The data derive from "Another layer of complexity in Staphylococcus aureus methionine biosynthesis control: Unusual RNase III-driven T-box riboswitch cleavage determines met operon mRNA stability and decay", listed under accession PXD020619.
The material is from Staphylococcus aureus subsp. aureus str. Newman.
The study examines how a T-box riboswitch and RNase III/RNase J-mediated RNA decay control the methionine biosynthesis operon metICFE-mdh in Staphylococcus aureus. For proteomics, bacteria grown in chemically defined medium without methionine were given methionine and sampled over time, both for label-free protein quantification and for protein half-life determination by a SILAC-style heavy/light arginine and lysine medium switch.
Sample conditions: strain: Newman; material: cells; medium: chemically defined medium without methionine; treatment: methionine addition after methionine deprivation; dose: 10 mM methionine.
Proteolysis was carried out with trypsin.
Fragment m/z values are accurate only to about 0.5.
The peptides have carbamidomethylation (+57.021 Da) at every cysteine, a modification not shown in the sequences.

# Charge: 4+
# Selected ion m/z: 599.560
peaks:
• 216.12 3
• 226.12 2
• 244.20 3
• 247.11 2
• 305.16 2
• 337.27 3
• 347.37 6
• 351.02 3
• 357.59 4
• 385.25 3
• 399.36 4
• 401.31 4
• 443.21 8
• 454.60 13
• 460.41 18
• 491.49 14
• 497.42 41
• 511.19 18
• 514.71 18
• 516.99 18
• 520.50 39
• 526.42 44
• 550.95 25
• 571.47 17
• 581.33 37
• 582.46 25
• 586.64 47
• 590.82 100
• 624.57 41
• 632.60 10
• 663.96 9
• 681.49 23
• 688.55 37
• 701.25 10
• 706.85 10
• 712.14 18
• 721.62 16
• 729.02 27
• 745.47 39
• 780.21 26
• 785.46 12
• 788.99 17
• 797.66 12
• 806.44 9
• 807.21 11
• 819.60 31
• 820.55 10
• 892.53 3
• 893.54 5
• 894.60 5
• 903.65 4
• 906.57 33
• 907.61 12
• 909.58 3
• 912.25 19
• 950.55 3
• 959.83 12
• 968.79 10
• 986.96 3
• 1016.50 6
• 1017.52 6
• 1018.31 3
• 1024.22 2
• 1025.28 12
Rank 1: DKGADITKVDGFNQSMDLLLSK
Match probability: 0.99
Modifications: none; Elemental formula: C103H171N27O36S; Calculated mass: 2394.2101 Da; Protein match: Amino acid ABC transporter, amino acid-binding protein (NWMN_2313, A0A0H3KAB2); Protein positions: 157-178; Measured neutral mass: 2394.211 Da; Residues whose order the peaks leave open: D1-K2, G3-T7, K8-G11, S21-K22
Fragment annotation:
526.42,b15+++
497.42,b14+++
624.57,b12++
745.47,b14++
688.55,y6
906.57,y8
819.60,y7
780.21,b15-H2O++
550.95,b11++
681.49,b13++
912.25,b17++
460.41,y4
788.99,b15++
721.62,b20+++
907.61,y8 M+1
1025.28,b19++
968.79,b18++
701.25,b7
820.55,y7 M+1
347.37,y3
1017.52,y9-NH3
244.20,b2
226.12,b2-H2O